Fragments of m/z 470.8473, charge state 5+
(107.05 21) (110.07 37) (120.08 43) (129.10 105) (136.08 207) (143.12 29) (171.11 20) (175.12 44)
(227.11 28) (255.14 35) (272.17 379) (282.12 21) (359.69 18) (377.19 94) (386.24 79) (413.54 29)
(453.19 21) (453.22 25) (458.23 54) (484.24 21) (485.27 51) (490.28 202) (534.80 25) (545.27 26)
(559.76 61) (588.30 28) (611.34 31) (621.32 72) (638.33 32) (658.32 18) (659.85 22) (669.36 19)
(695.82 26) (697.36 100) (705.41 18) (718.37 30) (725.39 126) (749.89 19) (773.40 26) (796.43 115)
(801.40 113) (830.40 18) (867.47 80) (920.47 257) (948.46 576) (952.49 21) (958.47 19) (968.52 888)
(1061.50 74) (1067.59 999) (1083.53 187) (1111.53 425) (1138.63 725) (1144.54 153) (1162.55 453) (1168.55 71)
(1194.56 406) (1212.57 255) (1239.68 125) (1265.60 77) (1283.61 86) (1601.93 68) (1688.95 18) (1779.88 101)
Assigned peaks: 175.12 y1 | 272.17 y2 | 458.23 y4 | 725.39 y7 | 968.52 y9 | 1067.59 y10 | 1138.63 y11 | 1239.68 y12 | 282.12 b3 | 638.33 b6 | 801.40 b7 | 948.46 b8 | 1111.53 b9 | 1212.57 b10 | 1283.61 b11 | 1779.88 b16 | 255.14 y2-NH3 | 611.34 y12-H2O^2 | 1194.56 b10-H2O | 1265.60 b11-H2O | 773.40 a7 | 920.47 a8 | 1083.53 a9 | 588.30 precursor^4 | 143.12 internal AV-CO | 171.11 internal AV | 110.07 imm. H | 120.08 imm. F | 136.08 imm. Y
Peptide call: GSHSLRYFYTAVSRPGLGEPR - secure, 99%
Modifications: none
Calculated monoisotopic mass: 2349.1978 Da
Intensity explained: 74%
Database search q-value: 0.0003
Another precursor seems to contribute: KPMSQMRMATPMLMRA [z=4] - 377.19 y3 | 490.28 y4 | 621.32 y5 | 718.37 y6 | 1061.50 b9 | 1162.55 b10

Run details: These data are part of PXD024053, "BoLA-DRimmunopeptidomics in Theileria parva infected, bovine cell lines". Derived from Bos taurus. The peptides were measured without protease digestion.